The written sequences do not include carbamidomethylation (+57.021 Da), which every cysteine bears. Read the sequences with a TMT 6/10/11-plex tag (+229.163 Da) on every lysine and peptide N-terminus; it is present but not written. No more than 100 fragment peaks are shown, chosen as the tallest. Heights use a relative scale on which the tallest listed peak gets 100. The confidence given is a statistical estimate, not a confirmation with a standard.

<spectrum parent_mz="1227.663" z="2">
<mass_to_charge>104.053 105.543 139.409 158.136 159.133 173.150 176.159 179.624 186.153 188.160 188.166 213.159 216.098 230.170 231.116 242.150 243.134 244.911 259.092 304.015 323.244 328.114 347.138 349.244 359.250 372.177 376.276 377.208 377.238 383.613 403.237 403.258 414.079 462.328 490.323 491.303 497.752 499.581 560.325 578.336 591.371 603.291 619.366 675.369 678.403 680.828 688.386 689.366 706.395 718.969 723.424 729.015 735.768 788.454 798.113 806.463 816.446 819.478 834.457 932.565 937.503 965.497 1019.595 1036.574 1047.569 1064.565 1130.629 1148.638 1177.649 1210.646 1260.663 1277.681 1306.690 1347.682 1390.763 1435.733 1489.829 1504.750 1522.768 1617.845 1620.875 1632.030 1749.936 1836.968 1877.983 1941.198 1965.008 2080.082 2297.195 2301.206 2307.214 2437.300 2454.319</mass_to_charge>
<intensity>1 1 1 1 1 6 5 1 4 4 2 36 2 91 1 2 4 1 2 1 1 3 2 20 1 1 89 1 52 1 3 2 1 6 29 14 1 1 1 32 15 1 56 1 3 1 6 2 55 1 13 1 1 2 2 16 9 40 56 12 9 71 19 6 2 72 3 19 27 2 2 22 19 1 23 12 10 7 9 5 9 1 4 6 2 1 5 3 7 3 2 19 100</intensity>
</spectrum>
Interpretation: FLESQMVIEESILQSDK
Est. probability: 99%
Modified residues: only the fixed ones | Chemical formula: C103[13C]8H182N22[15N]2O35S | Intensity explained: 90% | Source protein: Guanylate-binding protein 6 (GBP6, Q6ZN66) | Residues: 463-479 | Protein's organism: Homo sapiens | Observed mass: 2453.311 Da | Order not shown by the fragments: L13-Q14
Fragment matches: 104.053 M immonium | 213.159 int(VI) | 216.098 int(SQ) | 230.170 whole tag | 231.116 int(MV) | 242.150 int(LQ) | 243.134 int(LE) | 259.092 int(EE) | 347.138 int(SQM) | 349.244 a(1) | 359.250 y(1)-NH3 | 372.177 int(IEE) | 376.276 y(1) | 377.238 b(1) | 462.328 a(2) | 490.323 b(2) | 491.303 y(2) | 560.325 y(3)-H2O | 578.336 y(3) | 591.371 a(3) | 619.366 b(3) | 678.403 a(4) | 688.386 b(4)-H2O | 689.366 y(4)-NH3 | 706.395 b(4) | 806.463 a(5) | 816.446 b(5)-H2O | 819.478 y(5) | 834.457 b(5) | 932.565 y(6) | 937.503 a(6) | 965.497 b(6) | 1019.595 y(7) | 1036.574 a(7) | 1064.565 b(7) | 1130.629 y(8)-H2O | 1148.638 y(8) | 1177.649 b(8) | 1260.663 y(9)-NH3 | 1277.681 y(9) | 1306.690 b(9) | 1390.763 y(10) | 1435.733 b(10) | 1489.829 y(11) | 1504.750 b(11)-H2O | 1522.768 b(11) | 1617.845 b(12)-H2O | 1620.875 y(12) | 1965.008 y(15) | 2454.319 p

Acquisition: Organism of origin: Homo sapiens. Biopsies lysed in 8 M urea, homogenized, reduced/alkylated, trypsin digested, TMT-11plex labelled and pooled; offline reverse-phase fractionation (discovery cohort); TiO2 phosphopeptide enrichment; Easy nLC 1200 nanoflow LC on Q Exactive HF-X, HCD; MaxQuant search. The sample: material: esophageal biopsy; multiplexed: Barrett's esophagus, paired adjacent normal and non-Barrett's control biopsies. Digestion enzyme: trypsin. What were the spectra measured on? Q Exactive HF-X. Processing: isotope clusters collapsed and converted to charge 1; other peaks left as measured.